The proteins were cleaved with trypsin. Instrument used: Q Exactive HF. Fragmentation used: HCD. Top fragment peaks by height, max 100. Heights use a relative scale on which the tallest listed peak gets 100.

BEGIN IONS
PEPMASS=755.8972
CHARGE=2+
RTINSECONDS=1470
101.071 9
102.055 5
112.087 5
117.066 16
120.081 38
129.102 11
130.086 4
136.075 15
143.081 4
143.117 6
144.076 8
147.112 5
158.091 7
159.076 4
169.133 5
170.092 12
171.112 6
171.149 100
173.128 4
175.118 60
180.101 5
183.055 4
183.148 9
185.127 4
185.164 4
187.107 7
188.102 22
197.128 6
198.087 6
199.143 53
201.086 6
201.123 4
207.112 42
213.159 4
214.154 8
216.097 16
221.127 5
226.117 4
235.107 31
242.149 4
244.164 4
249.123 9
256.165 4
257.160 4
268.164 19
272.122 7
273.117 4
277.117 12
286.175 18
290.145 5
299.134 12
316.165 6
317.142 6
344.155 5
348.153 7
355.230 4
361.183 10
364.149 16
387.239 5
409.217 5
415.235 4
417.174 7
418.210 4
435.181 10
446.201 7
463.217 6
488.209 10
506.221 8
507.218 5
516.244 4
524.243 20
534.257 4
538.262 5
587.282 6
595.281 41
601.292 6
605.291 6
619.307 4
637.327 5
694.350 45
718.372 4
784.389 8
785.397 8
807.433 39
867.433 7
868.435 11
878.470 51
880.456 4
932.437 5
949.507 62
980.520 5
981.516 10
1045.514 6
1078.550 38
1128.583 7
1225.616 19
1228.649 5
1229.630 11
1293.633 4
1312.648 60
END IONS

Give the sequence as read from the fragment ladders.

Converting the precursor at m/z 755.8972 (2+) to neutral mass gives 1509.780 Da.

y series, C-terminal end first, starting from the mass of water plus a proton (19.018):
y1 175.118: +156.100 = R
y2 290.145: +115.027 = D
y3 361.183: +71.038 = A
y4 524.243: +163.060 = Y
y5 595.281: +71.038 = A
y6 694.350: +99.069 = V
y7 807.433: +113.083 = L/I
y8 878.470: +71.037 = A
y9 949.507: +71.037 = A
y10 1078.550: +129.043 = E
y11 1225.616: +147.066 = F
y12 1312.648: +87.032 = S
MH+ - last y ion: 198.14 = tentatively V + V

From the N-terminus, the b series, with one proton (1.007) as its origin:
b2 199.143: +198.136 = tentatively V + V
b3 286.175: +87.032 = S

So far the sequence reads <198.136>SFEAALVAYADR, with masses in place of the unread parts. I and L are not distinguished.

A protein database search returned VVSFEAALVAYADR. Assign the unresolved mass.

- VV: calculated 198.137, observed 198.136
The peptide's calculated mass is 1509.783 Da.

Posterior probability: 99%
Assigned peaks: 102.055 = imm E; 112.087 = imm R-NH3; 120.081 = imm F; 136.075 = imm Y; 143.081 = int(AA); 143.117 = int(VA-CO); 158.091 = y1-NH3; 171.112 = int(VA); 171.149 = a2; 175.118 = y1; 185.127 = int(AL); 185.164 = int(LV-CO); 187.107 = int(VS); 199.143 = b2; 201.086 = int(EA); 207.112 = int(SF-CO); 213.159 = int(LV); 235.107 = int(SF); 249.123 = int(FE-CO); 256.165 = int(AAL); 268.164 = b3-H2O; 272.122 = int(EAA); 273.117 = y2-NH3; 277.117 = int(FE); 286.175 = b3; 290.145 = y2; 344.155 = y3-NH3; 348.153 = int(FEA); 355.230 = int(AALV); 361.183 = y3; 364.149 = int(SFE); 415.235 = b4-H2O; 463.217 = int(VSFE); 507.218 = y4-NH3; 524.243 = y4; 595.281 = y5; 694.350 = y6; 807.433 = y7; 878.470 = y8; 949.507 = y9; 1078.550 = y10; 1225.616 = y11; 1312.648 = y12